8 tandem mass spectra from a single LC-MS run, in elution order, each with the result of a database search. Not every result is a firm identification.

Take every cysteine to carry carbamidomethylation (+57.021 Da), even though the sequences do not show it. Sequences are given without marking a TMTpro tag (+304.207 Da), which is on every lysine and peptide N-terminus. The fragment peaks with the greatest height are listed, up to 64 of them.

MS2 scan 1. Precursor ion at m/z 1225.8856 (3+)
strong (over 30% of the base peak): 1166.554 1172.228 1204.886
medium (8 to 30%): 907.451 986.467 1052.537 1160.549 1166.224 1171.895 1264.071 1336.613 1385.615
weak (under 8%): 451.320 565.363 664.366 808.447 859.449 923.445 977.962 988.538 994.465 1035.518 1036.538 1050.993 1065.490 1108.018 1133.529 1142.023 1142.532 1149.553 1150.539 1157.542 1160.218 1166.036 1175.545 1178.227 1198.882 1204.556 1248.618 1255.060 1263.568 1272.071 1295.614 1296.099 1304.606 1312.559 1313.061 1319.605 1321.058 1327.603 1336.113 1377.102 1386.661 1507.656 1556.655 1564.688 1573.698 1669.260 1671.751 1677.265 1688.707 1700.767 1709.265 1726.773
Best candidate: MVEQDAGNVHSNNRDQNS[Phospho]NEPM[Oxidation]NENK
How sure: good
Modifications: phosphorylation on S18 and oxidation on M22; Formula: C131[13C]14H234N43[15N]4O58PS2; Explained intensity: 29%; Neutral mass: 3674.635 Da
Ion assignments:
y1+ 451.320
y2+ 565.363
b3+ 664.366
y4+ 808.447
b5+ 907.451
b15-NH3++ 977.962
b15++ 986.467
y6-CH4SO+ 988.538
b7+ 1035.518
y6+ 1052.537
b18-H3PO4++ 1142.023
b18-H3PO4++ iso1 1142.532
b8+ 1149.553
precursor-CH4SO+++ 1204.556
b9+ 1248.618
b20-H3PO4++ 1263.568
b20-H3PO4++ iso1 1264.071
y8+ 1295.614
b20++ 1312.559
b20++ iso1 1313.061
y21-H3PO4++ 1336.113
y21-H3PO4++ iso1 1336.613
b22-H3PO4++ 1385.615

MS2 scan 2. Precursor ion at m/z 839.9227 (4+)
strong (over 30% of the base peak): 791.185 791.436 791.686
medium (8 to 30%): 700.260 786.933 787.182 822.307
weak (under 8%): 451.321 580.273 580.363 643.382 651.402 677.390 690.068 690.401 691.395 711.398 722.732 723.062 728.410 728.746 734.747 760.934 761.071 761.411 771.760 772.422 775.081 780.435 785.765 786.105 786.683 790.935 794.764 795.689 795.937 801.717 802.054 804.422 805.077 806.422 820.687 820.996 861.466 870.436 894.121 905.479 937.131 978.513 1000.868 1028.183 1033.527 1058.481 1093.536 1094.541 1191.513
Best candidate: SLGEDNKS[Phospho]VKDDES[Phospho]EAEK
How sure: good
Modifications: phosphorylation on S8 and phosphorylation on S14; Formula: C111[13C]28H232N26[15N]8O55P2; Explained intensity: 8%; Neutral mass: 3355.662 Da
Ion assignments:
y1+ 451.321
y2+ 580.363
y3+ 651.402
b4+ 691.395
b8-H3PO4++ 711.398
b11+++ 722.732
b9-H3PO4++ 760.934
b12+++ 761.071
b5+ 806.422
y6-H3PO4+ 978.513
y6-H2O+ 1058.481
y7-H3PO4+ 1093.536
y7-H3PO4+ iso1 1094.541
y7+ 1191.513

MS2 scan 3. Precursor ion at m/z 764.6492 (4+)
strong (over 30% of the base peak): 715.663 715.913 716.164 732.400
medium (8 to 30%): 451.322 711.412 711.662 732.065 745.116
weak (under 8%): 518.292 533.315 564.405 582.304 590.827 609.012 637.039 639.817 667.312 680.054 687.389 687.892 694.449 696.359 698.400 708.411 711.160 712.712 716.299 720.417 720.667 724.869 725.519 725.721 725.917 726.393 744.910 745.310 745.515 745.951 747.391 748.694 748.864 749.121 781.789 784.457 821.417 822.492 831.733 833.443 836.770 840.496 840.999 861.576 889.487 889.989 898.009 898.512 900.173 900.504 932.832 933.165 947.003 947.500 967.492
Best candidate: S[Phospho]GSKDDIKGGS[Phospho]EEEIK
How sure: tentative
Alternatives: SGS[Phospho]KDDIKGGS[Phospho]EEEIK - tentative
The peaks do not settle the modification site.
Neutral mass: 3054.568 Da
Ion assignments (top candidate):
y1+ 451.322
b3-H3PO4+ 518.292
b5-H3PO4++ 533.315
y2+ 564.405
b5++ 582.304
b6-H3PO4++ 590.827
b6++ 639.817
b7++ 696.359
y4+ 822.492
y10-H3PO4++ 840.496
y10-H3PO4++ iso1 840.999
y10++ 889.487
y10++ iso1 889.989
y11-H3PO4++ 898.009
y11-H3PO4++ iso1 898.512
y11++ 947.003
y11++ iso1 947.500

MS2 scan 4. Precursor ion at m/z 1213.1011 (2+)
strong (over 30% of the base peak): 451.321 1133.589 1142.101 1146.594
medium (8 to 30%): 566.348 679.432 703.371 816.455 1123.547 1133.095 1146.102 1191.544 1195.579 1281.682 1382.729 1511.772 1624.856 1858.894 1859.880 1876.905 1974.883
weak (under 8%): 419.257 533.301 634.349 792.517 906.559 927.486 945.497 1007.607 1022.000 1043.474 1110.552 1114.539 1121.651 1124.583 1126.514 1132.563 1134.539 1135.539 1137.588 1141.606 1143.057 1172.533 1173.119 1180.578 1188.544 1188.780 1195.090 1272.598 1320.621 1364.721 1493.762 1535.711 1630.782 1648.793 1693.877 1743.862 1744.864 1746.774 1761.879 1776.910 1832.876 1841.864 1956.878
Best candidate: NNTS[Phospho]IETCNTNIIDK
How sure: firm
Modifications: phosphorylation on S4; Formula: C85[13C]14H168N23[15N]4O38PS; Explained intensity: 39%; Neutral mass: 2424.188 Da
Ion assignments:
b1+ 419.257
y1+ 451.321
b2+ 533.301
y2+ 566.348
b3+ 634.349
y3+ 679.432
b4-H3PO4+ 703.371
y4+ 792.517
b5-H3PO4+ 816.455
y5+ 906.559
b6-H3PO4+ 945.497
y6+ 1007.607
b6+ 1043.474
y7+ 1121.651
b7-H2O+ 1126.514
y8+ 1281.682
b9-H3PO4+ 1320.621
y9-H2O+ 1364.721
y9+ 1382.729
y10-H2O+ 1493.762
y10+ 1511.772
b11-H3PO4+ 1535.711
y11+ 1624.856
b12-H3PO4+ 1648.793
y12-H3PO4+ 1693.877
b12+ 1746.774
b13-H3PO4+ 1761.879
b14-H3PO4+ 1876.905
b14-H2O+ 1956.878
b14+ 1974.883

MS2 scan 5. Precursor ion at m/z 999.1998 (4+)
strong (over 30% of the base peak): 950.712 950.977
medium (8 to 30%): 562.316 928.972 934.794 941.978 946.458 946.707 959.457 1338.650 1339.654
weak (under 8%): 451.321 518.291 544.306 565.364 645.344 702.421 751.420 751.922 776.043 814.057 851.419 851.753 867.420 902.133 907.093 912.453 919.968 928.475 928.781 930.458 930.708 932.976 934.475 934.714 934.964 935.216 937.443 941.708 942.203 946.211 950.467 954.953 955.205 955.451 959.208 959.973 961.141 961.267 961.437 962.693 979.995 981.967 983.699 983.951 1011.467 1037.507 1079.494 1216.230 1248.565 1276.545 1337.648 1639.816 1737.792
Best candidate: VSM[Oxidation]NDS[Phospho]ELS[Phospho]LNNHDNNNDVIINNNMHGGK
How sure: tentative
Alternatives: VSMNDS[Phospho]ELS[Phospho]LNNHDNNNDVIINNNM[Oxidation]HGGK - speculative
The peaks do not settle the modification site.
Neutral mass: 3992.770 Da
Ion assignments (top candidate):
y1+ 451.321
y3+ 565.364
y4+ 702.421
b5+ 867.420
b8+ 1276.545

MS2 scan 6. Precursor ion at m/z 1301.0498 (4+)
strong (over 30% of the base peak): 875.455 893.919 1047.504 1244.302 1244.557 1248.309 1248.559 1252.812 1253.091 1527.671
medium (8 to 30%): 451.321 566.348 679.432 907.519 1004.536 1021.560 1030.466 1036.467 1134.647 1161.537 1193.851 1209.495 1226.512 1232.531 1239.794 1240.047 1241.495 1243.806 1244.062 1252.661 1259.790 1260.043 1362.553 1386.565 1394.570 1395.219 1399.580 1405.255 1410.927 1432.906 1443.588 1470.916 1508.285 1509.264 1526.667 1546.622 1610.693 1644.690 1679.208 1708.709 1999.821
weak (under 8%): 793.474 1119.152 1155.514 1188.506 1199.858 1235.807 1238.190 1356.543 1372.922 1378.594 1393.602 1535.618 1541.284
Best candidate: LNNNDGDNSYDNENDMINNDYNERHS[Phospho]GNNS[Phospho]YINNNLDK
How sure: speculative
Alternatives: LNNNDGDNSYDNENDMINNDYNERHS[Phospho]GNNSY[Phospho]INNNLDK - speculative; LNNNDGDNSYDNENDMINNDYNERHSGNNS[Phospho]Y[Phospho]INNNLDK - speculative; LNNNDGDNSYDNENDMINNDY[Phospho]NERHSGNNS[Phospho]YINNNLDK - speculative
The peaks do not settle the modification site.
Neutral mass: 5200.170 Da
Ion assignments (top candidate):
y1+ 451.321
y2+ 566.348
y3+ 679.432
y4+ 793.474
b5+ 875.455
y5+ 907.519
y6-NH3+ 1004.536
y6+ 1021.560
b7+ 1047.504
y7+ 1134.647
b8+ 1161.537
b11+ 1526.667
y22-H2O++ 1527.671

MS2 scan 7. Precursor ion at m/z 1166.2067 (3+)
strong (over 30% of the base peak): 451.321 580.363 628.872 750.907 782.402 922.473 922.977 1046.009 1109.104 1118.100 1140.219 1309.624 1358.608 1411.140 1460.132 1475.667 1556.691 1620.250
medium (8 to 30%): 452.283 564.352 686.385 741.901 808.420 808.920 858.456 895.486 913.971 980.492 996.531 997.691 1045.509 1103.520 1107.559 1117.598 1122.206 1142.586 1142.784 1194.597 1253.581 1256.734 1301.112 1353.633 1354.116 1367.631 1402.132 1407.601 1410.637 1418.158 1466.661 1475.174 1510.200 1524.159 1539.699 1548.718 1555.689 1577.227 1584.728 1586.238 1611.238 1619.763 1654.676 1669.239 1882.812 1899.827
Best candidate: FNTDLTES[Phospho]DMDEVDEDEKDEK
How sure: good
Alternatives: FNTDLT[Phospho]ESDMDEVDEDEKDEK - speculative
The peaks do not settle the modification site.
Modifications: phosphorylation on S8; Formula: C125[13C]21H230N27[15N]6O60PS; Explained intensity: 39%; Neutral mass: 3495.598 Da
Ion assignments (top candidate):
y1+ 451.321
b1+ 452.283
y4++ 564.352
y2+ 580.363
y5++ 628.872
y6++ 686.385
y7-H2O++ 741.901
y7++ 750.907
b4+ 782.402
y8++ 808.420
y8++ iso1 808.920
b5+ 895.486
y10-NH3++ 913.971
y10++ 922.473
y10++ iso1 922.977
b6+ 996.531
y12++ 1045.509
b7-H2O+ 1107.559
b8-H3PO4+ 1194.597
y5+ 1256.734
b9-H3PO4+ 1309.624
b9+ 1407.601
b11-H3PO4+ 1555.689
b11-H3PO4+ iso1 1556.691

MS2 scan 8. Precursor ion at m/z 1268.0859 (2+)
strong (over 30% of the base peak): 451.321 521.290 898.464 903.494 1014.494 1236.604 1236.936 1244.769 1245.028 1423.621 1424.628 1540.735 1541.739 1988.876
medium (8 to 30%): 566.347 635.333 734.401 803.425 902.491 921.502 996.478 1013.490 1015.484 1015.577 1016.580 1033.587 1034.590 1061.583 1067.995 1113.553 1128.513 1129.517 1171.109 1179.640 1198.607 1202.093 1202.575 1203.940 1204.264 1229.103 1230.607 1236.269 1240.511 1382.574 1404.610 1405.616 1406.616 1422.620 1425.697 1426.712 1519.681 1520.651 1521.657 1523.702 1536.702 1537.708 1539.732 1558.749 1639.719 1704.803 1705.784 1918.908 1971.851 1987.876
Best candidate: TDNVS[Phospho]VIYMDDSMNDK
How sure: firm
Modifications: phosphorylation on S5; Formula: C91[13C]14H170N21[15N]4O40PS2; Explained intensity: 33%; Neutral mass: 2534.157 Da
Ion assignments:
y1+ 451.321
b2+ 521.290
y2+ 566.347
b3+ 635.333
b4+ 734.401
b5-H3PO4+ 803.425
y5+ 898.464
b6-H3PO4+ 902.491
y6+ 1013.490
y6+ iso1 1014.494
b7-H3PO4+ 1015.577
b7+ 1113.553
y7+ 1128.513
y7+ iso1 1129.517
y9-H2O+ 1404.610
y9-H2O+ iso1 1405.616
y9-H2O+ iso2 1406.616
y9+ 1422.620
b11-H3PO4+ 1539.732
b11-H3PO4+ iso1 1540.735
b11-H3PO4+ iso2 1541.739

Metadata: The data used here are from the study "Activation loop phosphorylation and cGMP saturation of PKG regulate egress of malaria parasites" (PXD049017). The specimen is from Plasmodium falciparum 3D7. The study examines how stimulation loop phosphorylation (T695) and cGMP binding regulate the Plasmodium falciparum cGMP-dependent protein kinase PKG during egress. Schizonts from a PKG-GFP control line and rapamycin-treated T695A and T695E mutant lines were synchronised with compound 2, released for 15 minutes, and profiled by TMTpro 18-plex phosphoproteomics. All conditions are mixed in each run. Experimental condition: strain: 3D7; material: schizonts; treatment: compound 2 for 2 h then washout for 15 min; extract: phosphopeptides (SMOAC TiO2 and Fe-NTA), high pH reversed-phase fraction; tmt mix: PKG-GFP control, pkg T695A and pkg T695E lines (rapamycin treated), 3 biological x 2 technical replicates; fraction: 4. Digest: trypsin. The peptide ions were fragmented by CID; the mass spectrometer was Orbitrap Eclipse.